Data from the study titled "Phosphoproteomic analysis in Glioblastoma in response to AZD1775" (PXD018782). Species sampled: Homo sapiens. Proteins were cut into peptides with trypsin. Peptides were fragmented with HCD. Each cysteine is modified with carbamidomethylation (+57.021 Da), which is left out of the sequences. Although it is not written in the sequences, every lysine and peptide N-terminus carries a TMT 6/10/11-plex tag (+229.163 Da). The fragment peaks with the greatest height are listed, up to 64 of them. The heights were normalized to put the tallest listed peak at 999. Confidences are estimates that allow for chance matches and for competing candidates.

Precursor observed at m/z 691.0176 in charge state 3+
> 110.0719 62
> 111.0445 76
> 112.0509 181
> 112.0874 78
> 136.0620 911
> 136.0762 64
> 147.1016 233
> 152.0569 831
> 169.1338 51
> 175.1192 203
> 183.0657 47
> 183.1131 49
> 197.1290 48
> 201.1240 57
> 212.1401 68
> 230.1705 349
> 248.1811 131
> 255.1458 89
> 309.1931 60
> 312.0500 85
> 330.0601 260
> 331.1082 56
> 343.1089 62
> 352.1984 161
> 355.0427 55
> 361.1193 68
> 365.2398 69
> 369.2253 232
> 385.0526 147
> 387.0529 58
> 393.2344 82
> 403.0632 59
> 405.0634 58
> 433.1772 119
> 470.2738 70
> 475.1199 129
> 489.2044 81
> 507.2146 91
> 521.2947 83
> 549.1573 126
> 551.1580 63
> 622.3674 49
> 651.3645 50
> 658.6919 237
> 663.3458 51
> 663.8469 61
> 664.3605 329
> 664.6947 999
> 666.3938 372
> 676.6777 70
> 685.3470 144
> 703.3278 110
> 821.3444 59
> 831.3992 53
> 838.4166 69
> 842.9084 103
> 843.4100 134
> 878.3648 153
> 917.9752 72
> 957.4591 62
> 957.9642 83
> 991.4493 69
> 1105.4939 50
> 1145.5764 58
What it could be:
1. YQY[+79.9663]GGLNSGRPVTPPR: 0.99
Mods: phosphorylation on Y3
Theoretical neutral mass: 2070.0251 Da
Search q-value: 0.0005
From protein: Serine/threonine-protein phosphatase PP1-beta catalytic subunit (PPP1CB, P62140)
Residues: 304-319
Organism: Homo sapiens
Measured neutral mass: 2070.031 Da
Residues the ladder does not order: Y3-G4, S8-R10, P11-V12
Assigned peaks: 666.39 is y6, 230.17 is whole tag, 369.23 is y3, 175.12 is y1, 352.20 is y3-NH3, 878.36 is b5, 685.35 is precursor-NH3 3+, 843.41 is b13-H2O 2+ isotope, 703.33 is b10 2+, 842.91 is b13-H2O 2+, 255.15 is y2-NH3, 521.29 is b2, 393.23 is b1, 112.09 is immonium R-NH3, 470.27 is y4, 991.45 is b6, 365.24 is a1, 136.08 is immonium Y, 821.34 is b4, 831.40 is y15-NH3 2+, 1105.49 is b7